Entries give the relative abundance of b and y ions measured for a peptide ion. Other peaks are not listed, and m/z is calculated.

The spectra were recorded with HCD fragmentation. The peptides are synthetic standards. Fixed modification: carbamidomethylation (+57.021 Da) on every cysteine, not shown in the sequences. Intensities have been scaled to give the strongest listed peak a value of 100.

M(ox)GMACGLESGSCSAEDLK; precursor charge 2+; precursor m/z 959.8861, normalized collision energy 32
m_z:147.113 int:14 assignment:y1
m_z:205.064 int:50 assignment:b2
m_z:260.197 int:24 assignment:y2
m_z:336.105 int:100 assignment:b3
m_z:375.224 int:17 assignment:y3
m_z:407.142 int:23 assignment:b4
m_z:504.266 int:16 assignment:y4
m_z:567.172 int:7 assignment:b5
m_z:575.304 int:12 assignment:y5
m_z:624.194 int:3 assignment:b6
m_z:662.336 int:15 assignment:y6
m_z:737.278 int:7 assignment:b7
m_z:756.819 int:3 assignment:y14++
m_z:822.366 int:12 assignment:y7
m_z:866.320 int:5 assignment:b8
m_z:909.398 int:14 assignment:y8
m_z:953.353 int:3 assignment:b9
m_z:966.420 int:40 assignment:y9
m_z:1053.452 int:73 assignment:y10
m_z:1182.494 int:61 assignment:y11
m_z:1295.578 int:18 assignment:y12
m_z:1352.600 int:59 assignment:y13
m_z:1512.630 int:40 assignment:y14
m_z:1583.668 int:30 assignment:y15

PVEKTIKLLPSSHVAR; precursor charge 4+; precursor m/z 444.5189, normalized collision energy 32
m_z:175.119 int:17 assignment:y1
m_z:197.128 int:16 assignment:b2
m_z:241.645 int:23 assignment:y4++
m_z:246.156 int:19 assignment:y2
m_z:251.805 int:1 assignment:y7+++
m_z:285.161 int:9 assignment:y5++
m_z:326.171 int:7 assignment:b3
m_z:328.677 int:6 assignment:y6++
m_z:345.224 int:38 assignment:y3
m_z:369.893 int:6 assignment:y10+++
m_z:373.909 int:1 assignment:b10+++
m_z:377.204 int:100 assignment:y7++
m_z:398.750 int:8 assignment:b7++
m_z:433.746 int:18 assignment:y8++
m_z:454.266 int:8 assignment:b4
m_z:455.292 int:7 assignment:b8++
m_z:477.617 int:2 assignment:b13+++
m_z:482.283 int:16 assignment:y4
m_z:483.968 int:9 assignment:y13+++
m_z:490.288 int:2 assignment:y9++
m_z:511.834 int:7 assignment:b9++
m_z:526.982 int:12 assignment:y14+++
m_z:554.335 int:15 assignment:y10++
m_z:555.314 int:8 assignment:b5
m_z:560.005 int:20 assignment:y15+++
m_z:569.315 int:16 assignment:y5
m_z:603.876 int:2 assignment:b11++
m_z:610.877 int:2 assignment:y11++
m_z:647.392 int:2 assignment:b12++
m_z:656.347 int:19 assignment:y6
m_z:661.401 int:5 assignment:y12++
m_z:668.398 int:3 assignment:b6
m_z:725.449 int:5 assignment:y13++
m_z:753.400 int:55 assignment:y7
m_z:789.970 int:1 assignment:y14++
m_z:796.493 int:1 assignment:b7
m_z:866.484 int:7 assignment:y8
m_z:909.577 int:1 assignment:b8
m_z:979.568 int:5 assignment:y9
m_z:1022.661 int:1 assignment:b9
m_z:1107.663 int:1 assignment:y10

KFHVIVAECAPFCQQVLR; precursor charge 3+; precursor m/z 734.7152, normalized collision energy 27
m_z:175.119 int:9 assignment:y1
m_z:288.203 int:7 assignment:y2
m_z:387.271 int:5 assignment:y3
m_z:398.247 int:4 assignment:b7++
m_z:402.213 int:3 assignment:y6++
m_z:413.230 int:3 assignment:b3
m_z:462.769 int:6 assignment:b8++
m_z:512.298 int:5 assignment:b4
m_z:515.330 int:5 assignment:y4
m_z:524.274 int:82 assignment:y8++
m_z:542.784 int:19 assignment:b9++
m_z:559.792 int:11 assignment:y9++
m_z:578.303 int:19 assignment:b10++
m_z:625.382 int:9 assignment:b5
m_z:626.829 int:3 assignment:b11++
m_z:639.808 int:3 assignment:y10++
m_z:643.389 int:9 assignment:y5
m_z:724.450 int:10 assignment:b6
m_z:780.379 int:7 assignment:b13++
m_z:795.488 int:8 assignment:b7
m_z:803.419 int:27 assignment:y6
m_z:908.437 int:2 assignment:b15++
m_z:924.530 int:10 assignment:b8
m_z:950.488 int:16 assignment:y7
m_z:1014.513 int:8 assignment:b17++
m_z:1047.540 int:100 assignment:y8
m_z:1084.561 int:6 assignment:b9
m_z:1118.578 int:13 assignment:y9
m_z:1155.598 int:29 assignment:b10

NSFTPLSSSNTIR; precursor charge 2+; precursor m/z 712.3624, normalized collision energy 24
m_z:175.119 int:2 assignment:y1
m_z:202.082 int:9 assignment:b2
m_z:349.151 int:20 assignment:b3
m_z:450.198 int:32 assignment:b4
m_z:487.767 int:18 assignment:y9++
m_z:503.294 int:1 assignment:y4
m_z:538.291 int:9 assignment:y10++
m_z:590.326 int:2 assignment:y5
m_z:611.825 int:2 assignment:y11++
m_z:660.335 int:2 assignment:b6
m_z:677.358 int:7 assignment:y6
m_z:764.390 int:11 assignment:y7
m_z:877.474 int:3 assignment:y8
m_z:974.527 int:100 assignment:y9
m_z:1075.574 int:21 assignment:y10
m_z:1222.643 int:6 assignment:y11

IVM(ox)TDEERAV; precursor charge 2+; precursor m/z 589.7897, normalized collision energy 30
m_z:118.086 int:2 assignment:y1
m_z:189.123 int:5 assignment:y2
m_z:213.160 int:51 assignment:b2
m_z:345.224 int:6 assignment:y3
m_z:360.195 int:24 assignment:b3
m_z:461.243 int:4 assignment:b4
m_z:474.267 int:15 assignment:y4
m_z:483.713 int:40 assignment:y8++
m_z:495.732 int:4 assignment:b8++
m_z:531.250 int:3 assignment:b9++
m_z:533.248 int:25 assignment:y9++
m_z:576.270 int:3 assignment:b5
m_z:603.310 int:15 assignment:y5
m_z:718.337 int:33 assignment:y6
m_z:819.384 int:79 assignment:y7
m_z:966.420 int:100 assignment:y8
m_z:1065.488 int:17 assignment:y9

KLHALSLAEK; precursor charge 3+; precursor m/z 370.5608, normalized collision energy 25
m_z:147.113 int:25 assignment:y1
m_z:174.100 int:1 assignment:y3++
m_z:190.126 int:5 assignment:b3++
m_z:225.645 int:7 assignment:b4++
m_z:230.642 int:5 assignment:y4++
m_z:242.186 int:2 assignment:b2
m_z:274.158 int:4 assignment:y5++
m_z:276.155 int:16 assignment:y2
m_z:282.187 int:15 assignment:b5++
m_z:325.703 int:8 assignment:b6++
m_z:330.700 int:3 assignment:y6++
m_z:347.193 int:57 assignment:y3
m_z:379.245 int:20 assignment:b3
m_z:382.245 int:6 assignment:b7++
m_z:417.763 int:7 assignment:b8++
m_z:434.748 int:10 assignment:y8++
m_z:450.282 int:26 assignment:b4
m_z:460.277 int:31 assignment:y4
m_z:482.285 int:4 assignment:b9++
m_z:491.290 int:15 assignment:y9++
m_z:547.309 int:100 assignment:y5
m_z:563.366 int:3 assignment:b5
m_z:650.398 int:5 assignment:b6
m_z:660.393 int:13 assignment:y6
m_z:731.430 int:8 assignment:y7
m_z:763.482 int:3 assignment:b7
m_z:834.520 int:3 assignment:b8

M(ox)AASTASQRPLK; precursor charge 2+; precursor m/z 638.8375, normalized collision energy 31
m_z:147.113 int:13 assignment:y1
m_z:219.080 int:83 assignment:b2
m_z:290.117 int:55 assignment:b3
m_z:357.250 int:16 assignment:y3
m_z:377.149 int:8 assignment:b4
m_z:450.767 int:4 assignment:y8++
m_z:460.716 int:5 assignment:b9++
m_z:478.197 int:4 assignment:b5
m_z:494.283 int:13 assignment:y9++
m_z:513.351 int:9 assignment:y4
m_z:529.801 int:23 assignment:y10++
m_z:565.320 int:10 assignment:y11++
m_z:641.409 int:11 assignment:y5
m_z:728.441 int:42 assignment:y6
m_z:799.478 int:49 assignment:y7
m_z:900.526 int:45 assignment:y8
m_z:920.425 int:11 assignment:b9
m_z:987.558 int:100 assignment:y9
m_z:1058.595 int:53 assignment:y10
m_z:1129.632 int:12 assignment:y11

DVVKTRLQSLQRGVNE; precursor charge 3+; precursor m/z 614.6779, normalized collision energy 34
m_z:148.060 int:15 assignment:y1
m_z:215.103 int:52 assignment:b2
m_z:262.103 int:6 assignment:y2
m_z:314.171 int:4 assignment:b3
m_z:350.211 int:4 assignment:b6++
m_z:470.782 int:1 assignment:b8++
m_z:514.298 int:1 assignment:b9++
m_z:543.314 int:13 assignment:b5
m_z:574.294 int:2 assignment:y5
m_z:650.360 int:6 assignment:y11++
m_z:700.884 int:58 assignment:y12++
m_z:702.353 int:6 assignment:y6
m_z:741.431 int:9 assignment:b13++
m_z:764.931 int:100 assignment:y13++
m_z:790.965 int:1 assignment:b14++
m_z:814.466 int:94 assignment:y14++
m_z:847.987 int:2 assignment:b15++
m_z:902.469 int:5 assignment:y8
m_z:1143.612 int:1 assignment:y10

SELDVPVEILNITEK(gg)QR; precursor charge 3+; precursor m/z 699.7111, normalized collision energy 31
m_z:175.119 int:8 assignment:y1
m_z:217.082 int:91 assignment:b2
m_z:303.178 int:10 assignment:y2
m_z:330.166 int:14 assignment:b3
m_z:445.193 int:43 assignment:b4
m_z:501.770 int:2 assignment:y7++
m_z:544.261 int:15 assignment:b5
m_z:545.315 int:12 assignment:y3
m_z:558.312 int:3 assignment:y8++
m_z:614.854 int:3 assignment:y9++
m_z:674.358 int:16 assignment:y4
m_z:679.375 int:10 assignment:y10++
m_z:728.910 int:3 assignment:y11++
m_z:740.383 int:5 assignment:b7
m_z:775.406 int:68 assignment:y5
m_z:777.436 int:100 assignment:y12++
m_z:826.970 int:18 assignment:y13++
m_z:884.484 int:5 assignment:y14++
m_z:888.490 int:23 assignment:y6
m_z:941.026 int:7 assignment:y15++
m_z:982.509 int:3 assignment:b9
m_z:1002.533 int:60 assignment:y7
m_z:1115.617 int:36 assignment:y8
m_z:1228.701 int:13 assignment:y9
m_z:1357.743 int:10 assignment:y10
m_z:1456.812 int:2 assignment:y11
m_z:1553.865 int:4 assignment:y12

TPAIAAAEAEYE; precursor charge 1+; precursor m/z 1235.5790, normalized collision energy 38
m_z:148.060 int:3 assignment:y1
m_z:199.108 int:38 assignment:b2
m_z:270.145 int:100 assignment:b3
m_z:311.124 int:5 assignment:y2
m_z:383.229 int:26 assignment:b4
m_z:454.266 int:17 assignment:b5
m_z:525.303 int:11 assignment:b6
m_z:596.340 int:4 assignment:b7
m_z:725.383 int:2 assignment:b8